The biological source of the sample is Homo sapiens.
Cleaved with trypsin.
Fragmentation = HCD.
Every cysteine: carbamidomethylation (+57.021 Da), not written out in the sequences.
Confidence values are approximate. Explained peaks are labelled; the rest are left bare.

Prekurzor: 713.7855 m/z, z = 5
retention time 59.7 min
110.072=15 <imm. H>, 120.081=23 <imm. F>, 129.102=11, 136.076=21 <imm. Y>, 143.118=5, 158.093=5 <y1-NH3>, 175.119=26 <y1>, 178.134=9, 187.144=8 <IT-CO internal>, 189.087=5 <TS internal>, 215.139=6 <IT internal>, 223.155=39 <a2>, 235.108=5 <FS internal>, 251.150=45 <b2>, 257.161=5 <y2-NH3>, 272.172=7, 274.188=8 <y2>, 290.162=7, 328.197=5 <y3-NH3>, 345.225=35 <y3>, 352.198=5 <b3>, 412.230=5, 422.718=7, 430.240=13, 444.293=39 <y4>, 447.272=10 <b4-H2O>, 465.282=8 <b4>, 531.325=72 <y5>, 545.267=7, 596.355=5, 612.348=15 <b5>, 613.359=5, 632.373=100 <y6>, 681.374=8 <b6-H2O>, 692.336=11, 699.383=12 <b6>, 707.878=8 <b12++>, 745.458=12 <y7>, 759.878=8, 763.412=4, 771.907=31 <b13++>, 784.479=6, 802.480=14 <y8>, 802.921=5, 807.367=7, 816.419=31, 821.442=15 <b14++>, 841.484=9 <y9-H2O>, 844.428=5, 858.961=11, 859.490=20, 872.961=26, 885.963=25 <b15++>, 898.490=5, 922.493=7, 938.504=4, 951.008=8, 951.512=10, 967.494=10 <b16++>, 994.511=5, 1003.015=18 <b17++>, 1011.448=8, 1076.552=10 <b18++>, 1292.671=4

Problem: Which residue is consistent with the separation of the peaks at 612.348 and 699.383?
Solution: With a residue mass of 87.032, serine (S) matches the gap of 87.035.

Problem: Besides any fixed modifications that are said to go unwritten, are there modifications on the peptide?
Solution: No, there is none to report.

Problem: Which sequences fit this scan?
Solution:
1. HITIFSPEGRLYQVEYAFKAINQGGLTSVAVR: very strong, 99%

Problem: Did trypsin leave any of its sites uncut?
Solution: Number missed: 2, directly after R10 and K19.

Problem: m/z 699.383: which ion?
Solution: m/z 699.383 is due to b6, that is, the first 6 residues (HITIFS), charge 1+.